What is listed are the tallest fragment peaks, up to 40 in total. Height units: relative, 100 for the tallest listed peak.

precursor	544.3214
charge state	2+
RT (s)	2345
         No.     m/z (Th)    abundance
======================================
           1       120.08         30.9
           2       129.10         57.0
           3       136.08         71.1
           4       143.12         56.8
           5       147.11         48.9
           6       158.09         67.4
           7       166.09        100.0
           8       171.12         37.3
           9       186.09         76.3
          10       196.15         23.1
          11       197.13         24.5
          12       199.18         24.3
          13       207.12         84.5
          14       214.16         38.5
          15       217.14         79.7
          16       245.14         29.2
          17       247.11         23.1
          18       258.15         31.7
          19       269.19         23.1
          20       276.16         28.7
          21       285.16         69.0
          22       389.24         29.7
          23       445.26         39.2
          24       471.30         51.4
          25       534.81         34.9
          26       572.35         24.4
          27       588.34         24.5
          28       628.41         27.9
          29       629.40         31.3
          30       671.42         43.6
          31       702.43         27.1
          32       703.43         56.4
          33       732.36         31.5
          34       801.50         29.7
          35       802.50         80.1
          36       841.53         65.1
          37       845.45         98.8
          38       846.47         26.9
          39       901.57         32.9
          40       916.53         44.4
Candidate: VM(ox)GIVTPQVK 90%
Mods: oxidation on M2 | Formula: C48H86N12O14S | Mass error: +16.1 ppm | Intensity explained: 17% | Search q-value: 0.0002 | Measured neutral mass: 1086.628 Da | Order not shown by the fragments: V1-M2, G3-I4, P7-V9
Fragment assignments:
129.10	y1-H2O
147.11	y1
247.11	b2
471.30	y4
572.35	y5
671.42	y6
841.53	y8

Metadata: Conditions of this sample: material: bacterial cells; medium: meat simulation medium; time: exponential growth phase. Peptides were generated by digestion with trypsin. Acquisition: HCD on Q Exactive HF-X.